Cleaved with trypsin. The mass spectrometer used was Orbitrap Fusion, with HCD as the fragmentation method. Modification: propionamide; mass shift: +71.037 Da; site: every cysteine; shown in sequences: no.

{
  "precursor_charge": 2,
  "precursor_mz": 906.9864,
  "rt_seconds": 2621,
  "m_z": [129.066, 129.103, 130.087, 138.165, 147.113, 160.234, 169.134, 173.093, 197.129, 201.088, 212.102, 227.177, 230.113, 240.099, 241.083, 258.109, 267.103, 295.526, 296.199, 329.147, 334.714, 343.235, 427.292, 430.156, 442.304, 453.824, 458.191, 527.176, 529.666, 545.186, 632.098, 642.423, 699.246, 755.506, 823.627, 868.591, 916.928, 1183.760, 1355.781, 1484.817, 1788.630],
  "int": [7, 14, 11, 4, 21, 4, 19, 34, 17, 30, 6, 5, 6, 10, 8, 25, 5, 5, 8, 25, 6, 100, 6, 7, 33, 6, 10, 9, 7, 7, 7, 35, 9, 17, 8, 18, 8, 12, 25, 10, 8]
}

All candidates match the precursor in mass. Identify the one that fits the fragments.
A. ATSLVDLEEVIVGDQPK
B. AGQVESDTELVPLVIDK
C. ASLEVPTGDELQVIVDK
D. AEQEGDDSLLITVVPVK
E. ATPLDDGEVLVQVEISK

Option D, AEQEGDDSLLITVVPVK.

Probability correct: 99%
Fragment ions: 129.103 [y1-H2O]; 130.087 [y1-NH3]; 147.113 [y1]; 169.134 [int VP-CO]; 173.093 [a2]; 197.129 [int VP]; 201.088 [b2]; 227.177 [int LL]; 230.113 [int EQ-CO]; 240.099 [int EQ-H2O]; 258.109 [int EQ]; 296.199 [int VVP]; 329.147 [b3]; 343.235 [y3]; 427.292 [int SLLI]; 430.156 [int QEGD]; 442.304 [y4]; 458.191 [b4]; 642.423 [y6]; 755.506 [y7]; 868.591 [y8]; 1355.781 [y13]; 1484.817 [y14]